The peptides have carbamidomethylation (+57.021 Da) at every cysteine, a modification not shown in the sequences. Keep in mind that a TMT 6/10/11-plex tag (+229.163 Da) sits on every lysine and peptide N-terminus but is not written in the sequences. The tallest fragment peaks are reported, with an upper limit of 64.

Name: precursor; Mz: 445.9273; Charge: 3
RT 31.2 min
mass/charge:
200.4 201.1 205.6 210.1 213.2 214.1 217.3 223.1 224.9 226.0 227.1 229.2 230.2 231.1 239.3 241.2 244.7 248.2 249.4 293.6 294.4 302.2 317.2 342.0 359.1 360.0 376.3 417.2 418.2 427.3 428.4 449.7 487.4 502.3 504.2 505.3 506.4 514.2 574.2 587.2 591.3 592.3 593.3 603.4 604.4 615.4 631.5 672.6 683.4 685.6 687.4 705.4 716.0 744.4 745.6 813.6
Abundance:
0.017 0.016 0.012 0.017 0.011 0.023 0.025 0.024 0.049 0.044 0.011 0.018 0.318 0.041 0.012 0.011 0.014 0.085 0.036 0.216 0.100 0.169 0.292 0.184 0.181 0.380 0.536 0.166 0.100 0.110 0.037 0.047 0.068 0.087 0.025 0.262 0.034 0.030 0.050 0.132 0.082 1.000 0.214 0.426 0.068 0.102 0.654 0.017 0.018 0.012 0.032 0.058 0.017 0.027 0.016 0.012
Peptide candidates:
1) SQWLSEK (confident, 99%)
PTMs: only the fixed ones; Calculated monoisotopic mass: 1334.7600 Da; Precursor error: +0.1 ppm; Backbone bonds with an ion: 5 of 6; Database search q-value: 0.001; Measured neutral mass: 1334.760 Da
Peak identities: b1 317.2, y1-NH3 359.1, y1 376.3, a2 417.2, b2-H2O 427.3, b2-H2O 13C 428.4, y2-H2O 487.4, y2 505.3, y2 13C 506.4, y3 592.3, y3 13C 593.3, a3 603.4, y4-H2O 687.4, y4 705.4, b4 744.4, b4 13C 745.6

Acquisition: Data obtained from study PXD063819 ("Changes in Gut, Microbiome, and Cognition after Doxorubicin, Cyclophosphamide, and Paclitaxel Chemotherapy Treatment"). Sample organism: Mus musculus. The proteins were cleaved with trypsin. The peptides were measured on Orbitrap Eclipse. Expect fragment mass errors of up to 0.5 m/z.